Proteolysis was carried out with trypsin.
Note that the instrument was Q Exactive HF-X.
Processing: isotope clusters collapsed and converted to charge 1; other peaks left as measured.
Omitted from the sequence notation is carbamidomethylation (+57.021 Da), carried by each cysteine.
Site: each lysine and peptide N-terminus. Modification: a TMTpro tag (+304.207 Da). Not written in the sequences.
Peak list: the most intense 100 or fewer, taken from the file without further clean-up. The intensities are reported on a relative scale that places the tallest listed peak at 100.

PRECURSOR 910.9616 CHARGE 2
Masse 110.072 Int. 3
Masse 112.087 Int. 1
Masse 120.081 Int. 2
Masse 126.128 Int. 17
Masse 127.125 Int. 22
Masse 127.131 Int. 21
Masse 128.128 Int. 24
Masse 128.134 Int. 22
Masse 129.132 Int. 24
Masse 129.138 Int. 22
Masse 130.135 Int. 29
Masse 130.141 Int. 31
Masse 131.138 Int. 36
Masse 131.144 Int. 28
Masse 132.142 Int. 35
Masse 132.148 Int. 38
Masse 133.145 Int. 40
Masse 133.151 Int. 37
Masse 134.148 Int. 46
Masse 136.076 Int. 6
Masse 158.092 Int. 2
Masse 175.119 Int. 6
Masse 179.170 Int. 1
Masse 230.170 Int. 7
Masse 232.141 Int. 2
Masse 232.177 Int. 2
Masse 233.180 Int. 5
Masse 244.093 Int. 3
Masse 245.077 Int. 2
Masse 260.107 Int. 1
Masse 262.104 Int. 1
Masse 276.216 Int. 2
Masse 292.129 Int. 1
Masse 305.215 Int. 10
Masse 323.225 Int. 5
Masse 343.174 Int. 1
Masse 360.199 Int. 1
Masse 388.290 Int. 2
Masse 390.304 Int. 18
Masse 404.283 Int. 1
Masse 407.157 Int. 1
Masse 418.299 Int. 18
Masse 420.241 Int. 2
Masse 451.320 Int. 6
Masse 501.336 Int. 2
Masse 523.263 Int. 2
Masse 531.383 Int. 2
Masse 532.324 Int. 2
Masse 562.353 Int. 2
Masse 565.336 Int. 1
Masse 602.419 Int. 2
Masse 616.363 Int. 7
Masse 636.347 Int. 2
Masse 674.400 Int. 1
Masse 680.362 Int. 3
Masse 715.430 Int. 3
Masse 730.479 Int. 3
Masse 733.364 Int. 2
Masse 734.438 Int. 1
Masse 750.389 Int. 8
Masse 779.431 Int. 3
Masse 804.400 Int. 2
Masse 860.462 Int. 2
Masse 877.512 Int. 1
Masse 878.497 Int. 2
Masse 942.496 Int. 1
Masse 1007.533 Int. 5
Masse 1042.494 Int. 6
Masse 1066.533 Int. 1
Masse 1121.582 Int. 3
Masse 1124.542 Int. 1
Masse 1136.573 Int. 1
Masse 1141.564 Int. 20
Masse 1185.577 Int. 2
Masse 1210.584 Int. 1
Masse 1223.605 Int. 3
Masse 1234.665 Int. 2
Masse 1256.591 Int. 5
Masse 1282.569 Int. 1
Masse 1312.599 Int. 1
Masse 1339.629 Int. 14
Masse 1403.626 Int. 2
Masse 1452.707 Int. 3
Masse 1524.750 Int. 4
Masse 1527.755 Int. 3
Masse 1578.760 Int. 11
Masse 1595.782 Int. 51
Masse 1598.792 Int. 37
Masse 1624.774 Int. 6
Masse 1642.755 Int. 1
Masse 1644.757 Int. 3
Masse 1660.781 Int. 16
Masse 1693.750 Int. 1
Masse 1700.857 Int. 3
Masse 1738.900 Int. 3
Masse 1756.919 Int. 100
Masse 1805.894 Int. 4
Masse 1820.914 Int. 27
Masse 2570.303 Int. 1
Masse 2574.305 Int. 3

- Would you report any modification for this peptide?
  Yes, record oxidation on M2.

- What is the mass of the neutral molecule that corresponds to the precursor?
  1819.909 Da [(m/z − 1.00728) × 2].

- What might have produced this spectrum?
    IM(+15.99)DVYENLYQGR - 0.99

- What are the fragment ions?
  112.09 = immonium R-NH3 | 126.13 = tag reporter | 127.13 = tag reporter | 127.13 = tag reporter | 128.13 = tag reporter | 128.13 = tag reporter | 129.13 = tag reporter | 129.14 = tag reporter | 130.14 = tag reporter | 130.14 = tag reporter | 131.14 = tag reporter | 131.14 = tag reporter | 132.14 = tag reporter | 132.15 = tag reporter | 133.15 = tag reporter | 133.15 = tag reporter | 134.15 = tag reporter | 136.08 = immonium Y | 158.09 = y1-NH3 | 175.12 = y1 | 232.14 = y2 | 305.22 = intact tag | 343.17 = y3-NH3 | 360.20 = y3 | 390.30 = a1 | 407.16 = internal-YEN | 418.30 = b1 | 501.34 = b2-CH4SO | 523.26 = y4 | 565.34 = b2 | 616.36 = b3-CH4SO | 636.35 = y5 | 680.36 = b3 | 715.43 = b4-CH4SO | 733.36 = y6-NH3 | 750.39 = y6 | 779.43 = b4 | 878.50 = b5-CH4SO | 942.50 = b5 | 1007.53 = b6-CH4SO | 1042.49 = y8 | 1121.58 = b7-CH4SO | 1124.54 = y9-NH3 | 1141.56 = y9 | 1185.58 = b7 | 1234.67 = b8-CH4SO | 1256.59 = y10 | 1339.63 = y11-CH4SO | 1403.63 = y11 | 1820.91 = precursor